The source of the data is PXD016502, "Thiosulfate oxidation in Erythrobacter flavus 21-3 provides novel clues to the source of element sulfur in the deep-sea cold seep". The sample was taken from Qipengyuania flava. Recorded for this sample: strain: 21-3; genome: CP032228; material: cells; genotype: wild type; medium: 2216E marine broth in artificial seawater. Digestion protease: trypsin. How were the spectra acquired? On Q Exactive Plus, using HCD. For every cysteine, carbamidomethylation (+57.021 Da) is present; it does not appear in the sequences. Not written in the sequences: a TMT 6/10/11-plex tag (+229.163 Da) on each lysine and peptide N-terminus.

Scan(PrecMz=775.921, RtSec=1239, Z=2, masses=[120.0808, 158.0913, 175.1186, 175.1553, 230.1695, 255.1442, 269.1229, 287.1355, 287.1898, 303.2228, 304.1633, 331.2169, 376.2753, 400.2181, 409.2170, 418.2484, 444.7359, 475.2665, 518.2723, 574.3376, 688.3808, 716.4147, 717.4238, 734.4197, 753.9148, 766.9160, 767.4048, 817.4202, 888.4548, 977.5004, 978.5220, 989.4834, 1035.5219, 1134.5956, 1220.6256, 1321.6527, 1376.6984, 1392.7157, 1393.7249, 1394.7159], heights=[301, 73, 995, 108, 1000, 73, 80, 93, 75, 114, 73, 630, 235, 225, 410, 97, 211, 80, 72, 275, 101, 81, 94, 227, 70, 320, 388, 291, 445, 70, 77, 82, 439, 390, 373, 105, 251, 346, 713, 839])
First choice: TSGVNEAFVLER
Match probability: 0.99
Molecular formula: C65[13C]4H112N17[15N]O22 | Share of listed intensity explained: 65% | Backbone bonds with an ion: 11 of 11 | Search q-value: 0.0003 | Residues the ladder does not order: none
Matched peaks:
mz,ion
175.12,y1
304.16,y2
734.42,y6
977.50,y8
1220.63,y11
331.22,b1
418.25,b2
475.27,b3
574.34,b4
688.38,b5
817.42,b6
888.45,b7
1035.52,b8
1134.60,b9
158.09,y1-17
287.14,y2-17
400.22,y3-17
716.41,y6-18
303.22,a1
766.92,precursor-18(2+)
767.40,precursor-17(2+)
120.08,F immonium
230.17,tag ion